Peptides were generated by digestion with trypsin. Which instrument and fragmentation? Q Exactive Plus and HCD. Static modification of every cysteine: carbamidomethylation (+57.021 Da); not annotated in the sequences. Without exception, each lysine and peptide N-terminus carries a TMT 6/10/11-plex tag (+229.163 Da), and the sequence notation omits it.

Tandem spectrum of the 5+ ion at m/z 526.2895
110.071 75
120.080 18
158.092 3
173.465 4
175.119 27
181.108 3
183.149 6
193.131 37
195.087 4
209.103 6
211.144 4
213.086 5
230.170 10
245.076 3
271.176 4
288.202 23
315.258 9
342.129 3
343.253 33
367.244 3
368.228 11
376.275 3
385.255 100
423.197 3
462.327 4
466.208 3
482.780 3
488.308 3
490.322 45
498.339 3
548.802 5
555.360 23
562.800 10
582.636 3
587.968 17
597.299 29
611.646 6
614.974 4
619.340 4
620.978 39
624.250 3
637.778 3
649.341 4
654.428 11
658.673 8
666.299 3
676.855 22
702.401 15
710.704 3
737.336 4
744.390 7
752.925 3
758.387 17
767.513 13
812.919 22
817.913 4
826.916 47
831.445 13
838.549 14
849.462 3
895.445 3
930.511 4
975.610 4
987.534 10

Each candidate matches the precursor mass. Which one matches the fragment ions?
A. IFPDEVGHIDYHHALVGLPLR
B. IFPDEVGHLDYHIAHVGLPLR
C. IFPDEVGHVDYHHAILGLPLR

A fits best. Ion types: b and y; matched: 28 for A, 23 for B and 15 for C.

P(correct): 0.99
Fragment annotation:
  110.071 immonium H
  120.080 immonium F
  158.092 y1-NH3+
  175.119 y1+
  181.108 internal HA-CO
  183.149 internal LP-CO
  193.131 y3++
  195.087 internal GH
  209.103 internal HA
  211.144 internal LP
  213.086 internal PD
  230.170 whole tag
  245.076 internal DE
  271.176 y2-NH3+
  288.202 y2+
  315.258 a1+
  342.129 internal PDE
  343.253 b1+
  367.244 y3-H2O+
  368.228 y3-NH3+
  385.255 y3+
  423.197 internal EVGH
  462.327 a2+
  488.308 y9++
  490.322 b2+
  498.339 y4+
  555.360 y5+
  562.800 b8++
  597.299 b13+++
  619.340 b9++
  620.978 b14+++
  654.428 y6+
  658.673 b15+++
  676.855 b10++
  702.401 b4+
  710.704 b17+++
  758.387 b11++
  767.513 y7+
  817.913 b12-H2O++
  826.916 b12++
  831.445 b5+
  838.549 y8+
  849.462 y15++
  895.445 b13++
  930.511 b6+
  975.610 y9+
  987.534 b7+